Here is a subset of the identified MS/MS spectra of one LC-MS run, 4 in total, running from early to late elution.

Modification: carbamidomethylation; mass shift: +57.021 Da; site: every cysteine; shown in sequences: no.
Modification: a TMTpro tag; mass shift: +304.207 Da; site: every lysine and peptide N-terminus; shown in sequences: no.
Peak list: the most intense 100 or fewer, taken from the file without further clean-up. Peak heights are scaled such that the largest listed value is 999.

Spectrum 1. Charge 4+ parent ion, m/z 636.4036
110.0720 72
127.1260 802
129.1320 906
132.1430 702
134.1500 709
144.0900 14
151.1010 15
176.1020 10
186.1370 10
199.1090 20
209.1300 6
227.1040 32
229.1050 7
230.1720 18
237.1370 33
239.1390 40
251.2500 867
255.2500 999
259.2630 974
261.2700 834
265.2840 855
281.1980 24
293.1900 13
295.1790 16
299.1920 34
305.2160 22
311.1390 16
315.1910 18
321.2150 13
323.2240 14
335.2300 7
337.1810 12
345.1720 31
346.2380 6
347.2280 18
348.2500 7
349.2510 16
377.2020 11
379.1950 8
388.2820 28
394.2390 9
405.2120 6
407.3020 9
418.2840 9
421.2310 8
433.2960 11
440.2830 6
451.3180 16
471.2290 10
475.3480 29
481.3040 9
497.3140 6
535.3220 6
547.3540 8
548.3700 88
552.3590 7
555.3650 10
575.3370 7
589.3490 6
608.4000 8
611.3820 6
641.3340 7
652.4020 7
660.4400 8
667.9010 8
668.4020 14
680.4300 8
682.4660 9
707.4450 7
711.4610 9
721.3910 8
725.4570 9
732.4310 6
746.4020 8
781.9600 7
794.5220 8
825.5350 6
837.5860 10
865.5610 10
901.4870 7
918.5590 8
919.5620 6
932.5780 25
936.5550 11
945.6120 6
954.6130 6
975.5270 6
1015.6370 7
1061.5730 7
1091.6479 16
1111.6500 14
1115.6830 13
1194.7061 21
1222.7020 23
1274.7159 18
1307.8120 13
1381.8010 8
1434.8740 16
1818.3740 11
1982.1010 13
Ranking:
#1 GKAPEMIVQKPK - fairly high, 90%
Molecular formula: C91[13C]28H204N20[15N]8O28S | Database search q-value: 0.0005
Ion assignments:
127.1260  reporter
129.1320  reporter
132.1430  reporter
134.1500  reporter
305.2160  cleaved tag
433.2960  b3^2+
451.3180  y1
548.3700  y2
668.4020  b7^2+
781.9600  b9^2+
794.5220  b2
837.5860  a3
865.5610  b3
945.6120  b4-NH3
1091.6479  b5
1194.7061  a6
1222.7020  b6
1434.8740  b8

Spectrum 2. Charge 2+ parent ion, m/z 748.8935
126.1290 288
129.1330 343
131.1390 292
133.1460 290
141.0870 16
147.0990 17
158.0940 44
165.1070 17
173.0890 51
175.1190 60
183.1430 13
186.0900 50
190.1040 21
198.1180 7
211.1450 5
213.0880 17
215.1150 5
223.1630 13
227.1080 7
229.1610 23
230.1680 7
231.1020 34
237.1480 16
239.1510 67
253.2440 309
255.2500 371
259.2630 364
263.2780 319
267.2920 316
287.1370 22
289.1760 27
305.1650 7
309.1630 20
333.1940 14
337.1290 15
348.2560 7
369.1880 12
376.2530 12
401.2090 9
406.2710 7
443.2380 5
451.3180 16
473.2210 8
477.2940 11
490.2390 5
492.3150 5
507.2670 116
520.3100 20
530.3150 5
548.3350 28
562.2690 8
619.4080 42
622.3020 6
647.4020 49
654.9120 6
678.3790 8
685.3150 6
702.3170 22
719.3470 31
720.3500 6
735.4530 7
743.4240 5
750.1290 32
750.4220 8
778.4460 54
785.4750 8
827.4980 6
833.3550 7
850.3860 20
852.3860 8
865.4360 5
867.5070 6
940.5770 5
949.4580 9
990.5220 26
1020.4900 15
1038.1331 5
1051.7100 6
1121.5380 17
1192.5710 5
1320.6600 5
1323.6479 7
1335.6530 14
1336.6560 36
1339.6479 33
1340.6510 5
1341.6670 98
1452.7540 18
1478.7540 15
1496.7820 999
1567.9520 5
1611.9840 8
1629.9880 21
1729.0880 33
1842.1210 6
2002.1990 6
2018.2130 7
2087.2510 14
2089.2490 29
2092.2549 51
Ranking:
#1 ATAVMPDGQFR - fairly high, 90%
Molecular formula: C59[13C]7H106N16[15N]2O19S | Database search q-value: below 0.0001
Ion assignments:
126.1290  reporter
129.1330  reporter
131.1390  reporter
133.1460  reporter
158.0940  y1-NH3
175.1190  y1
348.2560  a1
376.2530  b1
477.2940  b2
490.2390  y4-NH3
507.2670  y4
548.3350  b3
619.4080  a4
647.4020  b4
702.3170  y6-NH3
719.3470  y6
720.3500  y6 13C
778.4460  b5
833.3550  y7-NH3
850.3860  y7
949.4580  y8
990.5220  b7
1020.4900  y9
1121.5380  y10
1496.7820  prec

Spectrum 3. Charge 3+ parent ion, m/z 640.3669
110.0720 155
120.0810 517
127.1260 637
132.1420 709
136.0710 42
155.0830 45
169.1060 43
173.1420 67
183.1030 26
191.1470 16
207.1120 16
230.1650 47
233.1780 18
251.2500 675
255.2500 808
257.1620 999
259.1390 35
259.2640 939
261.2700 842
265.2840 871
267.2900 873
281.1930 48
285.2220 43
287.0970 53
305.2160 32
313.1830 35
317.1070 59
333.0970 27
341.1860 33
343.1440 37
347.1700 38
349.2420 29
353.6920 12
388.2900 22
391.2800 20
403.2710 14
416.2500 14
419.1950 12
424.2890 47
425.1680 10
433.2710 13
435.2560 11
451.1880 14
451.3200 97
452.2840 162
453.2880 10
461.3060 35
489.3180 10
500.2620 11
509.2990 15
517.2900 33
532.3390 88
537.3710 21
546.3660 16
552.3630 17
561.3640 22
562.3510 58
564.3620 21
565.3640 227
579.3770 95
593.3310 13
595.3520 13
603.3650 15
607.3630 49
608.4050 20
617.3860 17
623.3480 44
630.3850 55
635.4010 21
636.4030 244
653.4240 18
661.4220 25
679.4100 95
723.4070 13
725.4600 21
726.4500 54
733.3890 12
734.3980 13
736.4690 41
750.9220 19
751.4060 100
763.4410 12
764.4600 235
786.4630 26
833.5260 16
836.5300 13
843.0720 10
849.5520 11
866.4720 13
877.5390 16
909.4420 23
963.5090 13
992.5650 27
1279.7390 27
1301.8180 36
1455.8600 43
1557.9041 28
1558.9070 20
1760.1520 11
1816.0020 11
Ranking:
#1 FLAQLDNSFQK - high, 99%
Molecular formula: C76[13C]14H141N17[15N]4O24 | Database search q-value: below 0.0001
Ion assignments:
120.0810  immonium F
127.1260  reporter
132.1420  reporter
305.2160  cleaved tag
424.2890  a1
451.3200  y1
452.2840  b1
453.2880  b1 13C
537.3710  a2
561.3640  y2-H2O
562.3510  y2-NH3
565.3640  b2
579.3770  y2
608.4050  a3
636.4030  b3
726.4500  y3
734.3980  y10^2+
736.4690  a4
764.4600  b4
849.5520  a5
877.5390  b5
992.5650  b6

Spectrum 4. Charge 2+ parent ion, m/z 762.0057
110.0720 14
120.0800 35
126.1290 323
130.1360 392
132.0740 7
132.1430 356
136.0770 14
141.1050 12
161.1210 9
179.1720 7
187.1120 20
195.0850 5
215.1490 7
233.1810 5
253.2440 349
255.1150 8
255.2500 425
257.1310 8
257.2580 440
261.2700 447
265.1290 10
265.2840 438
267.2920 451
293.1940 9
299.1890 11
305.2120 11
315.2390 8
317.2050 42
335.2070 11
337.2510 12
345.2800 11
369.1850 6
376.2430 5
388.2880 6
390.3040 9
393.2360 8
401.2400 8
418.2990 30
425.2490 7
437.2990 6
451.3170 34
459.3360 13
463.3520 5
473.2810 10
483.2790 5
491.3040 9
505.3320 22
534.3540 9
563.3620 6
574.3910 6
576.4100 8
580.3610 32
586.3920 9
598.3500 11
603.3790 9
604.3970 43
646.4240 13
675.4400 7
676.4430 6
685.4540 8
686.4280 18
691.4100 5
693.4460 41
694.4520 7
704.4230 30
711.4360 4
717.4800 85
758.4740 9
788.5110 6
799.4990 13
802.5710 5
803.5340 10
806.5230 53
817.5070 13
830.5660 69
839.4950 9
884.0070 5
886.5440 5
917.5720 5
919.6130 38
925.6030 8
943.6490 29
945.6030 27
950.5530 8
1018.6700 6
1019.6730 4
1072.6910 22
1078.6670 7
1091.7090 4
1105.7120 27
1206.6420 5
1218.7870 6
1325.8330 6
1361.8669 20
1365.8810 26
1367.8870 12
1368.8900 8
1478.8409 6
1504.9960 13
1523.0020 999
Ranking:
#1 LSVLLLEK - fairly high, 90%
Molecular formula: C59[13C]14H129N11[15N]4O18 | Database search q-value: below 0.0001
Ion assignments:
126.1290  reporter
130.1360  reporter
132.1430  reporter
305.2120  cleaved tag
390.3040  a1
418.2990  b1
451.3170  y1
505.3320  b2
580.3610  y2
586.3920  b3-H2O
604.3970  b3
675.4400  y3-H2O
693.4460  y3
694.4520  y3 13C
717.4800  b4
788.5110  y4-H2O
802.5710  a5
806.5230  y4
830.5660  b5
919.6130  y5
943.6490  b6
1072.6910  b7
1105.7120  y7
1523.0020  prec

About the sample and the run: Sample source (organism): Cricetulus griseus. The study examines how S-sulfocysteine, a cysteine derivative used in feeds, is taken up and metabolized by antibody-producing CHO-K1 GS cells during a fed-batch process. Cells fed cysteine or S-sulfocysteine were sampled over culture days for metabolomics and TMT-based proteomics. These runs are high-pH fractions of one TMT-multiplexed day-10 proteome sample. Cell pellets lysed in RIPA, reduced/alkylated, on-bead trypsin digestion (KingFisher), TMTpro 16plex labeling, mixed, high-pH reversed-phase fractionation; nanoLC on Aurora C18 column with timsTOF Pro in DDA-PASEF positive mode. Sample conditions: run type: fraction series; strain: CHO-K1 GS; material: cells; extract: tryptic peptides, high pH reversed-phase fraction; fraction: fraction 4. Peptides were produced with trypsin as the protease. Source instrument: timsTOF Pro.